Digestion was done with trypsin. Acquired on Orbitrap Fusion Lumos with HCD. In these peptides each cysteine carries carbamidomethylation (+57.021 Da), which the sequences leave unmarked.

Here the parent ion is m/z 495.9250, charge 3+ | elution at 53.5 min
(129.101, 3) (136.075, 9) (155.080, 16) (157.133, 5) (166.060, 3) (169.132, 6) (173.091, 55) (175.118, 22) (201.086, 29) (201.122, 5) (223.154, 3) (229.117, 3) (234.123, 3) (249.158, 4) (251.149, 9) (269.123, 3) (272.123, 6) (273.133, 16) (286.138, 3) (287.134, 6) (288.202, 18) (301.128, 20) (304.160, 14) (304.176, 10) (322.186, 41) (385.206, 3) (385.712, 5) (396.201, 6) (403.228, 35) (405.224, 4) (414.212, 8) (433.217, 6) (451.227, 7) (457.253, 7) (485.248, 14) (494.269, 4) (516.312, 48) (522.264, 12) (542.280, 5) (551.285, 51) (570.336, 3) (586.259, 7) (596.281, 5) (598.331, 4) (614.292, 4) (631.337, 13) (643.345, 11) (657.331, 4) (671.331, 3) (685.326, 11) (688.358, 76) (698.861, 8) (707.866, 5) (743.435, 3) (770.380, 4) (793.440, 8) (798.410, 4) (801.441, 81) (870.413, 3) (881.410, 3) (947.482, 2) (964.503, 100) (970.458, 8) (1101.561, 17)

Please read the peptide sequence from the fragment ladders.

The neutral mass of the precursor (m/z 495.9250, 3+) is 1484.753 Da.

y series, C-terminal residue first, counted from water plus a proton (19.018):
y1 175.118: +156.100 = R
y2 304.160: +129.042 = a gap consistent with E
y3 403.228: +99.068 = V
y4 516.312: +113.084 = L/I
y5 631.337: +115.025 = D
y6 688.358: +57.021 = G
y7 801.441: +113.083 = L/I
y8 964.503: +163.062 = Y
y9 1101.561: +137.058 = H
Intact peptide (MH+) less the final y ion: 384.20 = a gap (residues unknown)

b-ion series, N-terminus onward, starting at 1.007 (a proton):
b2 201.086: +200.079 = a gap that could be A + E
b3 272.123: +71.037 = A
b4 385.206: +113.083 = L/I
b5 522.264: +137.058 = H
b6 685.326: +163.062 = Y
b7 798.410: +113.084 = L/I
b9 970.458: +172.048 = a gap that could be D + G

From these steps alone: [200.079]ALHYLGDLV[129.042]R. Any L could be I.

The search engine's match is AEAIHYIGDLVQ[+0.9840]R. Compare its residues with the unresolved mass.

200.079 = AE (calculated 200.080)
129.042 = Q[+0.9840] (calculated 129.043)
The peptide's calculated mass is 1484.762 Da.

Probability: 99%
Fragment matches: 964.503 y8; 801.441 y7; 688.358 y6; 173.091 a2; 551.285 y9^2+; 516.312 y4; 322.186 AIH internal; 403.228 y3; 201.086 b2; 175.118 y1; 301.128 HY internal; 1101.561 y9; 273.133 HY-CO internal; 304.160 y2; 485.248 AIHY internal; 631.337 y5; 522.264 b5; 685.326 b6; 643.345 y11^2+; 251.149 IH internal; 136.075 immonium Y; 698.861 y12-H2O^2+; 970.458 b9; 414.212 IHY internal; 451.227 EAIH internal; 272.123 b3; 287.134 y2-NH3; 707.866 y12^2+; 201.122 DL-CO internal; 798.410 b7; 494.269 a5; 657.331 a6; 286.138 IGD internal; 223.154 IH-CO internal; 385.206 b4; 671.331 y6-NH3; 229.117 DL internal; 947.482 y8-NH3